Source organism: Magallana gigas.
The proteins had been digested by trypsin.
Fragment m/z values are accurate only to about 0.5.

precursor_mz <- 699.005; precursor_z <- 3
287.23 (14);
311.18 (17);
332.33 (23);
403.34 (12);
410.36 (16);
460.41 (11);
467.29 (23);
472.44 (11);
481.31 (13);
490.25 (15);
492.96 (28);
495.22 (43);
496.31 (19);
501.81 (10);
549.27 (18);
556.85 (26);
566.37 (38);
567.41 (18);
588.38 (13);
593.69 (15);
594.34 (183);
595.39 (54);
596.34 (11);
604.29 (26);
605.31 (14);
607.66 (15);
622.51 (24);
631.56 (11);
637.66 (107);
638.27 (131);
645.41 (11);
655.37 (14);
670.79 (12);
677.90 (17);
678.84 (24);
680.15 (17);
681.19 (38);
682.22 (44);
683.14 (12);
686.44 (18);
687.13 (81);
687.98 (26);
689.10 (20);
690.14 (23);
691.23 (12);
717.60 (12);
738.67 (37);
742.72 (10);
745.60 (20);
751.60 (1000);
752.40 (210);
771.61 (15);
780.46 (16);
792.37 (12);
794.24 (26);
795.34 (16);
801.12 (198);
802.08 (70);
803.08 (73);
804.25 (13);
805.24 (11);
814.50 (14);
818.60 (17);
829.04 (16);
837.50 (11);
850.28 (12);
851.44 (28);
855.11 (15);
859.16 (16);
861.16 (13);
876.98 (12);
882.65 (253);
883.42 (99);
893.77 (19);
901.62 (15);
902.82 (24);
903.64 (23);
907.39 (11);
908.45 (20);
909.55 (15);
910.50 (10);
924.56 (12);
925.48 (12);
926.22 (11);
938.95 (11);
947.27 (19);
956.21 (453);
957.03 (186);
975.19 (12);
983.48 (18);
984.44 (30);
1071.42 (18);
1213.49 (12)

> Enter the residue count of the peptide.
It has 17 residues.

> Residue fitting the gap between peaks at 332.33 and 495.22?
Difference 162.89, in line with tyrosine (Y) (residue mass 163.06).

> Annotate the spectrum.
{"b3": 332.33, "a4": 467.29, "y8^2+": 492.96, "b4": 495.22, "b4 13C": 496.31, "a5": 566.37, "b5": 594.34, "b5 13C": 595.39, "y15^3+": 637.66, "y10^2+ or y5-17": 638.27, "y12^2+": 751.60, "y13^2+": 801.12, "y14^2+": 882.65, "y15^2+": 956.21, "y8": 984.44}

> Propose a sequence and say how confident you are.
{"ALFYVPEYKPTMFDMSR": "high, 99%"}